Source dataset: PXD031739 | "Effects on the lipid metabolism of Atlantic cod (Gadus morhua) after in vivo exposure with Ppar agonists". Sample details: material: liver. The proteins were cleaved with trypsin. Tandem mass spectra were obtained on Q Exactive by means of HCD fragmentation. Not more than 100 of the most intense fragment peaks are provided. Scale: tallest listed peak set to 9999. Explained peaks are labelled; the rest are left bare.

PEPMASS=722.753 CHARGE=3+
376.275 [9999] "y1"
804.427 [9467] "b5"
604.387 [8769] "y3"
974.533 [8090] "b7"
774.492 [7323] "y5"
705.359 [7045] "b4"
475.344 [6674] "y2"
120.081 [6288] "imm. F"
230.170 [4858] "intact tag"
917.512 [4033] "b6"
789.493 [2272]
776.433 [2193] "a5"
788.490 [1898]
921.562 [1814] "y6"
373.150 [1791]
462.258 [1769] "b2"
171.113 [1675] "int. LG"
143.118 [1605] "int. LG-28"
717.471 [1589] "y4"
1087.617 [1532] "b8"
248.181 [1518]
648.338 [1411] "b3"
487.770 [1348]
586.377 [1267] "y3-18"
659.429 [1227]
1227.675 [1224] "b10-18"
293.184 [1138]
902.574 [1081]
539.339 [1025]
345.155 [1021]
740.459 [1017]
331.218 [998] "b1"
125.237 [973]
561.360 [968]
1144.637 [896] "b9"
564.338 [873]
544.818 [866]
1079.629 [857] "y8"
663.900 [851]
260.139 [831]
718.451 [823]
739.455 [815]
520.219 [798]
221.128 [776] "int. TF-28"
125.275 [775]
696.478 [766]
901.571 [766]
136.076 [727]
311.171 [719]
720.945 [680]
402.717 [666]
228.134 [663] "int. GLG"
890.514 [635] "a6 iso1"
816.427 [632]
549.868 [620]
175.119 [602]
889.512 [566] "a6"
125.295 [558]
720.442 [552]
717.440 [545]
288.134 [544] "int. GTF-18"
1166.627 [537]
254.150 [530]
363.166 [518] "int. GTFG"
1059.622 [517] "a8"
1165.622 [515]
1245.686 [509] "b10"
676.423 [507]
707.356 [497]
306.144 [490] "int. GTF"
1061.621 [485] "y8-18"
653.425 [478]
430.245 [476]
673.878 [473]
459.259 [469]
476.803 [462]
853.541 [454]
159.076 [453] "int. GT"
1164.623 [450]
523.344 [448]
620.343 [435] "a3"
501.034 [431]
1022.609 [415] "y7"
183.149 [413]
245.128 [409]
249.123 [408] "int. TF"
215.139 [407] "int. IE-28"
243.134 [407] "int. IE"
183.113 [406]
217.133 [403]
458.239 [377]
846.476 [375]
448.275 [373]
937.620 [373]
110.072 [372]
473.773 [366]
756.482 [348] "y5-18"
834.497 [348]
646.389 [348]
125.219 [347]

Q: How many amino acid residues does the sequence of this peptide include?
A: The peptide has 16 residues.

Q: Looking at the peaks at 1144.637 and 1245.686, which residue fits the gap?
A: The difference is 101.049, which corresponds to threonine (T), residue mass 101.048.

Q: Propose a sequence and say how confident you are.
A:
* [+229.1629]-TMWGVLGLGTFGIEVK[+229.1629] 99%

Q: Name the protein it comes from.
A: 3'(2'),5'-bisphosphate nucleotidase 1 (bpnt1, A0A8C4Z3Y8), residues 187 to 202.

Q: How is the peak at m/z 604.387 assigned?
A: m/z 604.387 is assigned as y3, that is, the last 3 residues (EVK), charge 1+.

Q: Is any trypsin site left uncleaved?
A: None were missed.

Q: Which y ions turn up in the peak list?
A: y1, y2, y3, y4, y5, y6, y7 and y8.